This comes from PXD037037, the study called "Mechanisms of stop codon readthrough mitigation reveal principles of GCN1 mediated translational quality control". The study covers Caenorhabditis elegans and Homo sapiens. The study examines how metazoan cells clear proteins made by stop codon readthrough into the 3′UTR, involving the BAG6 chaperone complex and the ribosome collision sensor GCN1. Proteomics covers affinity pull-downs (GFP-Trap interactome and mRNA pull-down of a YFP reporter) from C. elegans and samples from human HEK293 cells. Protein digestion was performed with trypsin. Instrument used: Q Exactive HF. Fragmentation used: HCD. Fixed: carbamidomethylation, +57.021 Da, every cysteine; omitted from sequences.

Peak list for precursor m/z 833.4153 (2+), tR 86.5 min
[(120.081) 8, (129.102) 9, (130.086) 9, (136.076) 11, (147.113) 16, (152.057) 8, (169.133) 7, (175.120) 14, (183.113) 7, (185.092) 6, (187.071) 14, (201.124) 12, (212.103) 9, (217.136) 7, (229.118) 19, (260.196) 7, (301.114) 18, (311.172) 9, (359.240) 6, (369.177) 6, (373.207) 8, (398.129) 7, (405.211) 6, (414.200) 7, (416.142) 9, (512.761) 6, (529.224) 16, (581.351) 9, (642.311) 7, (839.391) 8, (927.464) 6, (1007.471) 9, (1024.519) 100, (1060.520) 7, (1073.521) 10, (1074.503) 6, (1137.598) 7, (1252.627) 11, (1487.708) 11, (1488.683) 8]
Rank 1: GGGEIDIPSSGDVIHGR
Est. probability: 0.90
Modifications: none
Theoretical neutral mass: 1664.8118 Da
Intensity explained: 55%
Bond coverage: 7 of 16
Source protein: Rootletin-like coiled-coil domain-containing protein (lfi-1, A0A5E4LWV7)
Species: Caenorhabditis elegans
Assignments: 175.12 [y1+], 185.09 [int PS], 187.07 [int GE], 201.12 [int ID-CO], 229.12 [int ID], 301.11 [b4+], 414.20 [b5+], 512.76 [y10++], 529.22 [b6+], 581.35 [y5+], 642.31 [b7+], 927.46 [y9+], 1024.52 [y10+], 1137.60 [y11+], 1252.63 [y12+]